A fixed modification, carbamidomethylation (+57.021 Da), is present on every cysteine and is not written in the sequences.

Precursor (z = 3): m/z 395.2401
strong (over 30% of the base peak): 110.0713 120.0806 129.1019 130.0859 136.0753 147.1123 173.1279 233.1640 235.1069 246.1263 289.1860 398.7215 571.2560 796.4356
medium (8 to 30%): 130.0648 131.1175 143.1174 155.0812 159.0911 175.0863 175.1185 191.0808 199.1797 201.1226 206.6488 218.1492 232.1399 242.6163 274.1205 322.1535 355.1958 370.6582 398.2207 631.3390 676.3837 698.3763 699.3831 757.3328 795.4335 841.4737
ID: IKTPLDNIAAK (prob. 99%)
Modifications: none | Monoisotopic mass: 1182.6972 Da | Matched intensity: 25% | Bonds covered: 5 of 10 | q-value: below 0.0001 | Protein match: Nesprin-1-like (LOC116308019, A0A6P8J3K3) | Measured neutral mass: 1182.698 Da
Matched peaks: [(147.1123, "y1"), (218.1492, "y2"), (289.1860, "y3"), (631.3390, "y6"), (841.4737, "y8"), (129.1019, "y1-18"), (130.0859, "y1-17"), (201.1226, "y2-17")]

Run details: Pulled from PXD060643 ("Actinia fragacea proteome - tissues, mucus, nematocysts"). The sample originates from Actinia fragacea. Proteins were proteolysed with trypsin. The peptides were measured on Q Exactive HF.